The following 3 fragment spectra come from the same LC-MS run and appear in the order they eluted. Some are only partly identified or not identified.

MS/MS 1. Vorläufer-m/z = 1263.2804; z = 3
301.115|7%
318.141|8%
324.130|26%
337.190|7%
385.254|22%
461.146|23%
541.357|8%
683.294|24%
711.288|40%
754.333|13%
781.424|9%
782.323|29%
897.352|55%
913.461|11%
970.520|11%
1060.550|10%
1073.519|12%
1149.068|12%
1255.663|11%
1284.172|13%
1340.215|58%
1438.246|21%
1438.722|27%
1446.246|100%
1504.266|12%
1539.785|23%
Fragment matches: b(4) = 301.115, internal HAD = 324.130, y(3) = 385.254, b(5) = 461.146, y(4) = 541.357, a(7) = 683.294, b(7) = 711.288, a(8) = 754.333, y(6)-NH3 = 781.424, b(8) = 782.323, b(9) = 897.352, y(18)-NH3++ = 1060.550, y(19)++ = 1149.068, y(23)++ = 1340.215, y(25)++ = 1446.246
Rank 1: DAGGC(cam)LHADPDLGVLC(cam)PTGC(cam)QLQEALLQQERPIR [highly likely]
Modifications: carbamidomethylation on C5, carbamidomethylation on C16 and carbamidomethylation on C20

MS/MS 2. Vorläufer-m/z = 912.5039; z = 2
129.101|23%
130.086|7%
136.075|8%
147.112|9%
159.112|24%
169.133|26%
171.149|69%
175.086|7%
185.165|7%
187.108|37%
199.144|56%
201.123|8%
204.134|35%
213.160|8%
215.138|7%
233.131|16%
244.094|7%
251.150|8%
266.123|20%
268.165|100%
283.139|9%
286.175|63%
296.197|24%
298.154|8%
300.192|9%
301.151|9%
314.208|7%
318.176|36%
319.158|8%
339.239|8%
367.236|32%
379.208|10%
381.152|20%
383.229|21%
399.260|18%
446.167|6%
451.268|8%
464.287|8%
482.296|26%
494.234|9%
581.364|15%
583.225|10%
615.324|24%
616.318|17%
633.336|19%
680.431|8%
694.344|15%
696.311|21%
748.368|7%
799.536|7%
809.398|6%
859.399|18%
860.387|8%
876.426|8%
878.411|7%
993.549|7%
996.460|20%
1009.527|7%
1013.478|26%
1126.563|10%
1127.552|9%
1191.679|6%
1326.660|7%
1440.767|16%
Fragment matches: y(1)-H2O = 129.101, y(1)-NH3 = 130.086, y(1) = 147.112, a(2) = 171.149, internal VL-CO = 185.165, y(2)-NH3 = 187.108, b(2) = 199.144, internal TV = 201.123, y(2) = 204.134, internal VL = 213.160, internal LT = 215.138, internal QD = 244.094, internal LH = 251.150, internal HQ = 266.123, b(3)-H2O = 268.165, b(3) = 286.175, internal VLT-H2O = 296.197, internal SVL = 300.192, y(3)-NH3 = 301.151, internal VLT = 314.208, y(3) = 318.176, b(4)-H2O = 367.236, internal LHQ = 379.208, internal HQD = 381.152, internal VSVL = 399.260, internal QDW(ox) = 446.167, internal TVLH = 451.268, internal LHQD = 494.234, b(6)-H2O = 581.364, internal HQDW(ox) = 583.225, y(5) = 633.336, b(7)-H2O = 680.431, y(6) = 748.368, y(7)-NH3 = 859.399, y(7) = 876.426, y(8)-NH3 = 996.460, y(8) = 1013.478, y(9) = 1126.563, b(11) = 1191.679
Rank 1: VVSVLTVLHQDW(ox)LNGK [more likely than not]

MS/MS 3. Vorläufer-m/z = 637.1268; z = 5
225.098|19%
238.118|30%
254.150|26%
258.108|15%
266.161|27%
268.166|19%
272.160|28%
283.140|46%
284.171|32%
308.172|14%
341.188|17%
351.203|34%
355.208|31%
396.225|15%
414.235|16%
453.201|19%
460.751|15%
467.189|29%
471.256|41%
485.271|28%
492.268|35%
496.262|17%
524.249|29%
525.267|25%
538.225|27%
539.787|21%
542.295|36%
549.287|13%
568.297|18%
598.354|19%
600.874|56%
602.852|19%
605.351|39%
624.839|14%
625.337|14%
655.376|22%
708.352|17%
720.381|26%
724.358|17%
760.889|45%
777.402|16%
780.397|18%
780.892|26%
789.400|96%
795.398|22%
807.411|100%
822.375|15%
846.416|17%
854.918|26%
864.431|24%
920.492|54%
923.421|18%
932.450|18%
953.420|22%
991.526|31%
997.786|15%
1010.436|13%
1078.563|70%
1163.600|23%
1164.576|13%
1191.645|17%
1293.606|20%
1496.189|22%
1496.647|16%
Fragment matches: no assignments
Rank 1: unassigned

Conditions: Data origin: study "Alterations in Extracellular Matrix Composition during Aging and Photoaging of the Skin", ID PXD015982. Sampled organism(s): Homo sapiens. Conditions of this sample: material: skin, forearm (sun-exposed); extract: cellular fraction (NaCl/CHAPS). Digestion: trypsin. The spectra were recorded on LTQ Orbitrap Velos.